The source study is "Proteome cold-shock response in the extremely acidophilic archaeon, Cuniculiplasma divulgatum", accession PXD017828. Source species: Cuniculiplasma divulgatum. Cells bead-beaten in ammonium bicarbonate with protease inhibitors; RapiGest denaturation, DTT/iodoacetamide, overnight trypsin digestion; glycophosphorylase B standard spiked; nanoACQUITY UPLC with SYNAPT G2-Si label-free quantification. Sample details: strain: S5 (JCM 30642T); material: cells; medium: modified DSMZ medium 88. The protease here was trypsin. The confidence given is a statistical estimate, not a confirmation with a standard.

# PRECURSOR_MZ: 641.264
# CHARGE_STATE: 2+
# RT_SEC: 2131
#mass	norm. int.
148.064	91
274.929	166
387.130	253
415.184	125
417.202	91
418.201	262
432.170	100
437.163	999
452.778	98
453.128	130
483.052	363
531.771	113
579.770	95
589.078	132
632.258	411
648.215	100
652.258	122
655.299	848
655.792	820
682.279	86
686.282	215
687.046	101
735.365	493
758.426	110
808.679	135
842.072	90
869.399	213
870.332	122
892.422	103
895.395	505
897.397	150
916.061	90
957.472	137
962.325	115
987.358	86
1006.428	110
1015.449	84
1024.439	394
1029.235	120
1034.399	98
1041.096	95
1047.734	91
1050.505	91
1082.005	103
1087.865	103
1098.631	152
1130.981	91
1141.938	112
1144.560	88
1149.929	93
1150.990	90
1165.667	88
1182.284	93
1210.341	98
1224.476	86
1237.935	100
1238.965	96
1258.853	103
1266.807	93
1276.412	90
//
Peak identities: 735.365 -> y7, 895.395 -> y8, 1024.439 -> y9, 387.130 -> b3, 1006.428 -> y9-H2O, 632.258 -> parent-H2O(2+)
Peptide call: C[+57.0215]PEC[+57.0215]GSTDLSR (confidence 90%)
Modified residues: carbamidomethylation on C1 and carbamidomethylation on C4; Intensity explained: 20%; Bonds covered: 3 of 10; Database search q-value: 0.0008; Species: Cuniculiplasma divulgatum; Neutral mass: 1280.513 Da